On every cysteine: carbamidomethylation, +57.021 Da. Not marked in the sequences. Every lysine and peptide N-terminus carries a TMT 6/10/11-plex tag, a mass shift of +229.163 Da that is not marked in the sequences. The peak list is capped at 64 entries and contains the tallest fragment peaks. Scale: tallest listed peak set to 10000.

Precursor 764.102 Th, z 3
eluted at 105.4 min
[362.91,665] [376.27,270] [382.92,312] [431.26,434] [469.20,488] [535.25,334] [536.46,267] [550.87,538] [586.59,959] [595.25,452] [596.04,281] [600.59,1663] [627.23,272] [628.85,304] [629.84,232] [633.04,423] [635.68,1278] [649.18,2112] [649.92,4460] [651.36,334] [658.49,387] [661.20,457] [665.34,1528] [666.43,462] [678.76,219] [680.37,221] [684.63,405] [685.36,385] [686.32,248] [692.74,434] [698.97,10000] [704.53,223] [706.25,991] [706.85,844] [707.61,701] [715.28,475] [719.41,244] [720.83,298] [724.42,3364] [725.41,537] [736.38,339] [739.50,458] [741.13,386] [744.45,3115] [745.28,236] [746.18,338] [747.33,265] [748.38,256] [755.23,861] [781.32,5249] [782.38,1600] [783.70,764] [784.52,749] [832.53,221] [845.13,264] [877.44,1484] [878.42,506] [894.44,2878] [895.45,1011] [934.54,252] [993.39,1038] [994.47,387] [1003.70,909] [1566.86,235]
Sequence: APAPVVLGS[+79.9663]PVVLGPPVGQAR
Posterior probability: 0.99
Molecular formula: C99[13C]4H174N26[15N]O29P | Bond coverage: 10 of 20 | Source protein: Zinc finger protein 574 (ZNF574, Q6ZN55) | Protein positions: 156-176 | Organism: Homo sapiens | Neutral mass: 2289.284 Da
Fragment assignments: [(698.97, "b12++"), (781.32, "y8"), (724.42, "y7"), (894.44, "y9"), (649.18, "b11++"), (600.59, "b11-H3PO4++"), (782.38, "y8 isotope"), (665.34, "b5"), (877.44, "b7 or y9-NH3"), (993.39, "y10"), (895.45, "y9 isotope"), (706.85, "b13-H3PO4++"), (550.87, "b10-H3PO4++"), (725.41, "y7 isotope"), (469.20, "b3"), (666.43, "b5 isotope"), (595.25, "y12++"), (431.26, "y4"), (658.49, "y14-H3PO4++"), (994.47, "y10 isotope"), (736.38, "a6"), (627.23, "y6"), (934.54, "b8"), (1566.86, "b14"), (678.76, "y13++")]

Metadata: Species of origin: Homo sapiens. The study examines how short (3 h) amino acid withdrawal remodels the phosphoproteome of cytosolic and nuclear fractions of HEK293T cells. Fractionated samples from fed and starved cells were combined by TMT labelling, enriched for phosphopeptides and split into high-pH fractions. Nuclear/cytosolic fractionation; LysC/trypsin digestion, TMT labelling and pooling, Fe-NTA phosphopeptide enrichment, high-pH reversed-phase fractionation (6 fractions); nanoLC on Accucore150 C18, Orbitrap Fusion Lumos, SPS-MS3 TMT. Protease used: trypsin. Run on Orbitrap Fusion Lumos, fragmented with CID. Fragment tolerance: 0.5 m/z.